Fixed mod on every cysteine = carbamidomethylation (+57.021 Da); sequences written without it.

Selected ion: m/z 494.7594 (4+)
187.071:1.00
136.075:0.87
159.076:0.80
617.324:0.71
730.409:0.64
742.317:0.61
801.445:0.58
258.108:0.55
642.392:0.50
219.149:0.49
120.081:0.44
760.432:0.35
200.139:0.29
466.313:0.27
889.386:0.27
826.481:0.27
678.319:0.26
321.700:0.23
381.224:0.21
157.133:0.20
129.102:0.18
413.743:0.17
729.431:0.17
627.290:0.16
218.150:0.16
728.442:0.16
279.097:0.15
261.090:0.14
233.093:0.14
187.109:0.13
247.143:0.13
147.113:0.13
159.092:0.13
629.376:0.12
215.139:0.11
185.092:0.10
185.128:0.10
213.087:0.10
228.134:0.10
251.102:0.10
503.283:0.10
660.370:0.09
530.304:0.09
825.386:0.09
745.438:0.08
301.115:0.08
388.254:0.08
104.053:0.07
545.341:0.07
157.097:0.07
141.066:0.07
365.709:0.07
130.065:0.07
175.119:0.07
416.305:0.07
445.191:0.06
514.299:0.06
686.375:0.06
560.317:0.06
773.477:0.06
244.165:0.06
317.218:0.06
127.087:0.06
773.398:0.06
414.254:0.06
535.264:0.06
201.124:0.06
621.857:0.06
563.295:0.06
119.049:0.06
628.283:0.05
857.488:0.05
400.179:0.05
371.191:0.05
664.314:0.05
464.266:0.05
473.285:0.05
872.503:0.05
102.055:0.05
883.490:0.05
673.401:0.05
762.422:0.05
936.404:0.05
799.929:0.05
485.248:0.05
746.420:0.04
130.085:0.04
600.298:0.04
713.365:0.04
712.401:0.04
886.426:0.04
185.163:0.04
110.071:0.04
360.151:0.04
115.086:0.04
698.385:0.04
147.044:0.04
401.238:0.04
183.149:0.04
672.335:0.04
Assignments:
y1 +K: 147.113
y4 +ELR: 545.341
y5 +P: 642.392
y5++: 321.700
y6 +S: 729.431
y7 +P: 826.481
y7++: 413.743
y8++ +T: 464.266
y13++: 799.929
b2 +YD: 279.097
b7: 936.404
y1-H2O: 129.102
y1-NH3: 130.085
y3-NH3++: 200.139
y6-NH3: 712.401
y12-NH3++: 698.385
b2-H2O: 261.090
b3-H2O: 360.151
a2: 251.102
immonium E: 102.055
immonium Y: 136.075
immonium W: 159.092
Proposed peptide: YDVWEKDITPSPELRK (99%)
Chemical formula: C90H138N22O28; Precursor error: +1.7 ppm; Matched intensity: 24%; Bonds covered: 9 of 15; Precursor neutral mass: 1975.008 Da

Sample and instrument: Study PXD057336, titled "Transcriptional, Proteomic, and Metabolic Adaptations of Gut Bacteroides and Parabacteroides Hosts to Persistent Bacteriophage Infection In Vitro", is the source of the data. Proteolysis was carried out with trypsin. Fragment spectra were generated by HCD and measured on Orbitrap Exploris 480.